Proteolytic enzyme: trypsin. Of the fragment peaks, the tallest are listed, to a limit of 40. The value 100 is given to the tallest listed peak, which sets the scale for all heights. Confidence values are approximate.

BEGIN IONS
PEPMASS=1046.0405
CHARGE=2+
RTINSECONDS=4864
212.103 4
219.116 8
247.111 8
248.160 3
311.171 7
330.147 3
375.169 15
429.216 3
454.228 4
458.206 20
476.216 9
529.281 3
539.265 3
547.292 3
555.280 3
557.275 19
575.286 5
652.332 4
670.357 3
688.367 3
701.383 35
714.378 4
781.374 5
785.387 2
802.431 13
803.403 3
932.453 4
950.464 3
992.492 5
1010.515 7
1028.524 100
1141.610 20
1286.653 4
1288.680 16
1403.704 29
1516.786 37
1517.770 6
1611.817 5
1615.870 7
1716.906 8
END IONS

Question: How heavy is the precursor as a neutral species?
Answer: The calculation (m/z − 1.00728) × 2 returns 2090.066 Da.

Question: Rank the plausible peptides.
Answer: M(ox)VQTVIDFLPETPNLETK
Confidence: confident, 99%

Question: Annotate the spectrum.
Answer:
248.16  y(2)
701.38  y(6)
802.43  y(7)
1028.52  y(9)
1141.61  y(10)
1288.68  y(11)
1403.70  y(12)
1516.79  y(13)
1615.87  y(14)
1716.91  y(15)
247.11  b(2)
375.17  b(3)
476.22  b(4)
575.29  b(5)
688.37  b(6)
803.40  b(7)
950.46  b(8)
1010.52  y(9)-H2O
311.17  b(3)-CH4SO
458.21  b(4)-H2O
557.28  b(5)-H2O
670.36  b(6)-H2O
785.39  b(7)-H2O
932.45  b(8)-H2O
219.12  a(2)
547.29  a(5)
212.10  int. PN
454.23  int. PNLE
555.28  int. PNLET
652.33  int. PETPNL

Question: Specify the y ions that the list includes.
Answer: y2, y6, y7, y9, y10, y11, y12, y13, y14 and y15.

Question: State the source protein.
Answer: PCI domain-containing protein (SMACR_04308, A0A8S9A2G9), residues 95 to 112.

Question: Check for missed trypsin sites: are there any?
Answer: Zero.